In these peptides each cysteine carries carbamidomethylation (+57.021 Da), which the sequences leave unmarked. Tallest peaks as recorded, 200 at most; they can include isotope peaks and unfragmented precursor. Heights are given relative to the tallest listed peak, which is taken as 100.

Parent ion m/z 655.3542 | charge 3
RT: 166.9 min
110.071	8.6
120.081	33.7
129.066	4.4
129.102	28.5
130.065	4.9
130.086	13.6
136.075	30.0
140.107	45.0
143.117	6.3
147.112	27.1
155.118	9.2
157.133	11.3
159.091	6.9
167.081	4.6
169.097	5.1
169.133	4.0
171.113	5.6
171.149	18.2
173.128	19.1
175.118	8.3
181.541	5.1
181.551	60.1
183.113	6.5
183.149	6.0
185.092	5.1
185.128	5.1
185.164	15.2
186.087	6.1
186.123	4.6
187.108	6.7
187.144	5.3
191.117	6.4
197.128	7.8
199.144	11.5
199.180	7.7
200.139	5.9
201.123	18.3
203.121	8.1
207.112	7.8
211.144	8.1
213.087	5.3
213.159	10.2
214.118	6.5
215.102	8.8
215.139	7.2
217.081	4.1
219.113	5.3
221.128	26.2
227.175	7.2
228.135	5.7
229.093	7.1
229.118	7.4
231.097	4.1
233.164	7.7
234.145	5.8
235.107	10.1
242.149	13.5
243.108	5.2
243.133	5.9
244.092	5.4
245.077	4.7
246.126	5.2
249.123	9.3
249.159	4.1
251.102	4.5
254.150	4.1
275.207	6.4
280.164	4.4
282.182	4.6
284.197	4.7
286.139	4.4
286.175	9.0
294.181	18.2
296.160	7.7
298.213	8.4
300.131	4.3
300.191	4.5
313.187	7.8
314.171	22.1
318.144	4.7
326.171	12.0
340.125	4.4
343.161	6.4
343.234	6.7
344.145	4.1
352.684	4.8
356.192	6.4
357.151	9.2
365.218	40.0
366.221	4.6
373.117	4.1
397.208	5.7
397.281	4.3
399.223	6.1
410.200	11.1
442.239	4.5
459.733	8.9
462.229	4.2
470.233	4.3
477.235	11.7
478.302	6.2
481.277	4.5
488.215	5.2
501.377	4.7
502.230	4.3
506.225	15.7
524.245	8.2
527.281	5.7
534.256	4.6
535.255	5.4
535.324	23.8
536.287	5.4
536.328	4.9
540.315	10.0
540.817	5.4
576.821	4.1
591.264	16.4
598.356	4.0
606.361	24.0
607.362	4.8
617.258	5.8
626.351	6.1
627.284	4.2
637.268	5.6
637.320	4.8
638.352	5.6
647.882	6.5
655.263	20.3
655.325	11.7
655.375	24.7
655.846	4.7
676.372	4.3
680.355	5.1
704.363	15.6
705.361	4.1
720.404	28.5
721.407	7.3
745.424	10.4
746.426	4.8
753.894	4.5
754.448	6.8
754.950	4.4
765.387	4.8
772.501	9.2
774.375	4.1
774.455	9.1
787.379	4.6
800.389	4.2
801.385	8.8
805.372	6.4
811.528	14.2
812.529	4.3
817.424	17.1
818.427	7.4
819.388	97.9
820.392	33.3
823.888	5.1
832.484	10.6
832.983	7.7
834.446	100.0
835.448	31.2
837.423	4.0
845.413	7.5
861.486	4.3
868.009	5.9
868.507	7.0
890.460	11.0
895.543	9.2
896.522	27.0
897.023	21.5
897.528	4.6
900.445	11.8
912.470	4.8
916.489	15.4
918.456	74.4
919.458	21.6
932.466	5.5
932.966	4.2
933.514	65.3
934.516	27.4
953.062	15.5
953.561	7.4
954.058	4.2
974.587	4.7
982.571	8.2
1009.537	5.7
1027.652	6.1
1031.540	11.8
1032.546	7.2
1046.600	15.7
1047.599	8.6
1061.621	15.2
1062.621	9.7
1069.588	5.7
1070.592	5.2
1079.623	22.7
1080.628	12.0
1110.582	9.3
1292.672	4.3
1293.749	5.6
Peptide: [Propionyl]-KEYGGLDVLVNNAGIAFK - 45%; K[Propionyl]EYGGLDVLVNNAGIAFK - 40%; another sequence or form - 15%
Protein: Carbonyl reductase [NADPH] 1 (CBR1, P16152)
Precursor neutral mass: 1963.041 Da
Fragment annotation (first sequence): y1 at 147.11; y2 at 294.18; y3 at 365.22; y3++ at 183.11; y4 at 478.30; y5 at 535.32; y6 at 606.36; y7 at 720.40; y8 at 834.45; y9 at 933.51; y10 at 1046.60; y17++ at 890.46; b1 at 185.13; b2 at 314.17; b3 at 477.24; b4 at 534.26; b6 at 704.36; b6++ at 352.68; b7 at 819.39; b7++ at 410.20; b8 at 918.46; b8++ at 459.73; b9 at 1031.54; y1-H2O at 129.10; y1-NH3 at 130.09; y8-NH3 at 817.42; y9-NH3 at 916.49; b2-H2O at 296.16; b8-H2O at 900.45; a1 at 157.13; a2 at 286.18; AG internal at 129.07; GL-CO internal at 143.12; GL internal at 171.11; VL-CO internal at 185.16; NA internal at 186.09; VN-CO internal at 186.12; DV-CO internal at 187.11; AF-CO internal at 191.12; LD-CO internal at 201.12; VL internal at 213.16; VN internal at 214.12; DV internal at 215.10; AF internal at 219.11; GGL internal at 228.14; NN internal at 229.09; LD internal at 229.12; AGI internal at 242.15; NAG internal at 243.11; GLD internal at 286.14; NNA internal at 300.13; AGIA internal at 313.19; GGLD internal at 343.16; NAGI internal at 356.19; NNAG internal at 357.15; imm(F) at 120.08; imm(Y) at 136.08; y3 iso1 at 366.22; y5 iso1 at 536.33; y6 iso1 at 607.36; b6 iso1 at 705.36; y7 iso1 at 721.41; y8-NH3 iso1 at 818.43; b7 iso1 at 820.39; y8 iso1 at 835.45; b8 iso1 at 919.46; y9 iso1 at 934.52; b9 iso1 at 1032.55; y10 iso1 at 1047.60

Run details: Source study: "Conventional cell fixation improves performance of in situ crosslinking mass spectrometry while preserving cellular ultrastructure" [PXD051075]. The study's record names Escherichia coli and Homo sapiens. The enzyme used for digestion was trypsin. Acquisition: HCD on Orbitrap Eclipse.